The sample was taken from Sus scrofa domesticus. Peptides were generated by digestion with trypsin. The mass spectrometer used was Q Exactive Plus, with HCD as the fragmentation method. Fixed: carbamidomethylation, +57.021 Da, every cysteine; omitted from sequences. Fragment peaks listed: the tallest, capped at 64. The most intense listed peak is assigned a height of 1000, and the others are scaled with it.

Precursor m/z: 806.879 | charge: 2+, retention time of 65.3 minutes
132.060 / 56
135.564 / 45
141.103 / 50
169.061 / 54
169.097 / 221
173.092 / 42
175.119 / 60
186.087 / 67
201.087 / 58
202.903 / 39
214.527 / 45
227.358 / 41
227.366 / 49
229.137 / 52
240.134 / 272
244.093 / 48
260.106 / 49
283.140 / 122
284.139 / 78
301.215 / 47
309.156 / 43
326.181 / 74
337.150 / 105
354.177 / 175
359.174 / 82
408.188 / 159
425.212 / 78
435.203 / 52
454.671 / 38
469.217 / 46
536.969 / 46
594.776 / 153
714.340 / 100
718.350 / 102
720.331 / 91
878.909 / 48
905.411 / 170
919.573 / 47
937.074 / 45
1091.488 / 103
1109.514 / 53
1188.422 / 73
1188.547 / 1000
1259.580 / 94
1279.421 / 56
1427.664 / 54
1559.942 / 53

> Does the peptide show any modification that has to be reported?
No, nothing to report.

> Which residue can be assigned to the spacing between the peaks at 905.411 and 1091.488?
The distance between the peaks is 186.077, which fits the residue mass of tryptophan (W), 186.079.

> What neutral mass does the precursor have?
Evaluating 2 × (m/z − 1.00728) gives 1611.743 Da.

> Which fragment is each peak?
175.119 y1 +R, 435.203 y3 +ME, 720.331 y6 +GID, 905.411 y8 +GQ, 1091.488 y9 +W, 1188.547 y10 +P, 594.776 y10^2, 1259.580 y11 +A, 1427.664 y13 +PA, 714.340 y13^2, 186.087 b2 +AN, 283.140 b3 +P, 354.177 b4 +A, 425.212 b5 +A, 169.061 b2-17, 337.150 b4-17, 408.188 b5-17, 326.181 a4, 141.103 PA-28 internal, 169.097 PA internal, 240.134 PAA internal, 284.139 PW internal, 469.217 PWGQ internal

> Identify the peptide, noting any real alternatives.
ANPAAPWGQGIDMER [99%]

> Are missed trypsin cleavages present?
It has none.

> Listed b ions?
b2, b3, b4 and b5.

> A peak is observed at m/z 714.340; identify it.
Peak at m/z 714.340, assigned y13^2: the last 13 residues (PAAPWGQGIDMER), charge 2+.